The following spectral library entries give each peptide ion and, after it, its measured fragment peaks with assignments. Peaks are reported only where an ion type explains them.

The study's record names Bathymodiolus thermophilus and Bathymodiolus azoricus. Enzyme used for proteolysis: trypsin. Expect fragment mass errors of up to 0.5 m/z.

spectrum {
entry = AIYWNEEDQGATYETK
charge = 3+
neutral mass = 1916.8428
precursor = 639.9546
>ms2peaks
248.1 (66) y_2
348.1 (126) b_3
377.3 (77) y_3
449.2 (51) y_8 2+
511.5 (96) b_8 2+
534.3 (241) b_4
535.3 (97) b_4 M+1
540.3 (235) y_4
541.2 (51) y_4 M+1
575.1 (131) b_9 2+
604.0 (484) b_10 2+
690.1 (245) b_12 2+
693.0 (187) y_12 2+
712.3 (173) y_6
713.4 (82) y_6 M+1
751.4 (83) y_7-H2O
762.4 (109) b_13-H2O 2+
769.4 (634) y_7
770.4 (217) y_7 M+1
777.4 (201) b_6
778.4 (86) b_6 M+1
786.0 (188) y_13 2+
858.6 (999) y_14-H2O 2+
867.7 (376) y_14 2+
886.3 (70) b_15 2+
897.6 (51) y_8
906.4 (110) b_7
907.5 (73) b_7 M+1
1021.4 (77) b_8
1149.6 (57) b_9
1206.5 (77) b_10
}
Estimated confidence: 0.99

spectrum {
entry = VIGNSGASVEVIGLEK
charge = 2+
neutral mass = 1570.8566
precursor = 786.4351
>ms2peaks
446.4 (744) y_4
453.3 (85) b_5-H2O
454.4 (85) b_5-NH3
559.2 (163) y_5
582.3 (346) b_7-NH3
595.1 (183) y_12 2+
658.4 (529) y_6
659.4 (163) y_6 M+1
737.2 (242) y_15 2+
777.6 (999) parent-H2O 2+
886.5 (242) y_8
887.7 (111) y_8 M+1
914.5 (202) b_10
973.6 (470) y_9
1044.6 (183) y_10
1045.7 (91) y_10 M+1
1101.7 (581) y_11
1102.8 (137) y_11 M+1
1126.7 (137) b_12
1183.6 (170) b_13
1188.6 (287) y_12
1302.8 (242) y_13
1359.8 (379) y_14
1360.7 (353) y_14 M+1
1425.7 (118) b_15
}
Estimated confidence: 0.99

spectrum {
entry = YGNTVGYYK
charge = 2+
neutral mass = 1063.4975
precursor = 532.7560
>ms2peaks
221.1 (98) b_2
292.3 (31) y_2-H2O
310.3 (172) y_2
335.2 (68) b_3
408.3 (21) a_4
414.0 (82) y_7-H2O 2+
418.3 (33) b_4-H2O
436.3 (63) b_4
437.3 (13) b_4 M+1
473.3 (43) y_3
517.3 (144) b_5-H2O
524.0 (999) parent-H2O 2+
575.4 (27) b_6-NH3
629.4 (186) y_5
630.4 (60) y_5 M+1
730.4 (151) y_6
731.4 (58) y_6 M+1
737.4 (21) b_7-H2O
738.4 (89) b_7-NH3
739.4 (15) b_7-NH3 M+1
826.5 (22) y_7-H2O
844.5 (210) y_7
845.5 (89) y_7 M+1
901.5 (146) y_8
902.5 (69) y_8 M+1
}
Estimated confidence: 0.99